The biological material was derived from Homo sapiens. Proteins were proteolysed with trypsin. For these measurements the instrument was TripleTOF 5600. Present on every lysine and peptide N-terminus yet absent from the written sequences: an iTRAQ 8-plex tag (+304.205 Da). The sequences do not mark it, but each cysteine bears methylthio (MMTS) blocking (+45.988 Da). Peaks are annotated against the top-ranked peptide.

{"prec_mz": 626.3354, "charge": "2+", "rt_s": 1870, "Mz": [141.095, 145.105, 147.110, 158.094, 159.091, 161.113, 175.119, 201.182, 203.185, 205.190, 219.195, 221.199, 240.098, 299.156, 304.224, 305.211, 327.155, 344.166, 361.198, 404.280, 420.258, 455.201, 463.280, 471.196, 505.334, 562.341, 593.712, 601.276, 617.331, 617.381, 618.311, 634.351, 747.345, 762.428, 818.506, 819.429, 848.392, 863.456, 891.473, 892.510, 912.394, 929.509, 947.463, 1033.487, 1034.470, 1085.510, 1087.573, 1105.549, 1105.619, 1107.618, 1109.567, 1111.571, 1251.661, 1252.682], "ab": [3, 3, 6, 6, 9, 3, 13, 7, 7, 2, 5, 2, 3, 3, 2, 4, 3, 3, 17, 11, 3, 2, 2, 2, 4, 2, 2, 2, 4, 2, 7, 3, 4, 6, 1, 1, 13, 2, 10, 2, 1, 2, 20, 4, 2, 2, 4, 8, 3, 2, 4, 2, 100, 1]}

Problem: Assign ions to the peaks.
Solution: y_1 +R = 175.119 | y_2 +W = 361.198 | y_4 +QE = 618.311 | y_5 +E = 747.345 | y_6 +T = 848.392 | b_1 +V = 404.280 | b_2 +T = 505.334 | b_4 +EQ = 762.428 | b_5 +E = 891.473 | y_1-NH3 = 158.094 | y_2-NH3 = 344.166 | y_4-NH3 = 601.276 | p-H2O(2+) = 617.331 | p = 1251.661 | immonium W = 159.091 | cleaved tag = 305.211

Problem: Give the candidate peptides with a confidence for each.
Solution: VTEQEWR
Conf.: confident, 99%
Alternative assignments: none close

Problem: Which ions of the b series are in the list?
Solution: b1, b2, b4 and b5.

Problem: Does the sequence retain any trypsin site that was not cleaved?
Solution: Missed sites: 0.